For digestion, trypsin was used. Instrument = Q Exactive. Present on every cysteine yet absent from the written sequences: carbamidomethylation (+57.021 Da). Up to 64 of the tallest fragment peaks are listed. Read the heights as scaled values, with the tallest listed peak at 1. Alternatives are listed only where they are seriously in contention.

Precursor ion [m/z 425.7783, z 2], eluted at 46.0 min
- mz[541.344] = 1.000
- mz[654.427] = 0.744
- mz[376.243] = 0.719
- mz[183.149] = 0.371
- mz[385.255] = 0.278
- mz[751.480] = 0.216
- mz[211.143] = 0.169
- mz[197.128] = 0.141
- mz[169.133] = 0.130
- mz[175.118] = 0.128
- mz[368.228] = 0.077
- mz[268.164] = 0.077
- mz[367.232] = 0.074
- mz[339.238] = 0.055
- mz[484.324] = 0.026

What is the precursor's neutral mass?
849.542 Da, the result of (m/z minus 1.00728) times 2.

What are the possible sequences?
{"VPLGVPIR": "99%"}

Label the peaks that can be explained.
169.133 (a2) | 175.118 (y1) | 183.149 (internal PL-CO) | 197.128 (b2) | 211.143 (internal PL) | 268.164 (internal PLG) | 339.238 (a4) | 367.232 (b4) | 368.228 (y3-NH3) | 376.243 (y7(2+)) | 385.255 (y3) | 484.324 (y4) | 541.344 (y5) | 654.427 (y6) | 751.480 (y7)

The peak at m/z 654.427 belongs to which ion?
Assignment for m/z 654.427: y6, i.e. the last 6 residues (LGVPIR), charge 1+.

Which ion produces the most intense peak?
The ion at m/z 541.344 is y5, corresponding to the last 5 residues (GVPIR), charge 1+.

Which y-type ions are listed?
y1, y3, y4, y5, y6 and y7.